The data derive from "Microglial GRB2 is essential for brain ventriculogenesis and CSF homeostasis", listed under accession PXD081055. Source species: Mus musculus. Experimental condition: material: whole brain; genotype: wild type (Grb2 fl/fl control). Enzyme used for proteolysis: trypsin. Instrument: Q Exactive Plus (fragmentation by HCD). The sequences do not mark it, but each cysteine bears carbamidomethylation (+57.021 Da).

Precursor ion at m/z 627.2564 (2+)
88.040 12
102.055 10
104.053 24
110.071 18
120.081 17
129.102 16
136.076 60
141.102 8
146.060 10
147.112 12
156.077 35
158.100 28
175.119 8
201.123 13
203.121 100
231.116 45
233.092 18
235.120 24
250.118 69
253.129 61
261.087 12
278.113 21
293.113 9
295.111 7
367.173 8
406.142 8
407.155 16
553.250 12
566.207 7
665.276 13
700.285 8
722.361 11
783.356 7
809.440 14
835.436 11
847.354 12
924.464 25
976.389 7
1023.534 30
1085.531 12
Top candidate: NYEFM(ox)WNPH (99%)
PTMs: oxidation on M5; Formula: C58H72N14O16S; Backbone bonds with an ion: 7 of 8; Protein: Creatine kinase B-type (Ckb, Q04447); Protein's organism: Mus musculus; Precursor neutral mass: 1252.498 Da; Order taken from the database: N1-Y2
Assigned peaks: imm. E at 102.055, imm. M at 104.053, imm. H at 110.071, imm. F at 120.081, imm. Y at 136.076, y1 at 156.077, y2-H2O at 235.120, a2 at 250.118, y2 at 253.129, b2-NH3 at 261.087, b2 at 278.113, internal YE at 293.113, internal FM(ox) at 295.111, y3 at 367.173, b3 at 407.155, y4 at 553.250, y5 at 700.285, y6-CH4SO at 783.356, y6 at 847.354, y7 at 976.389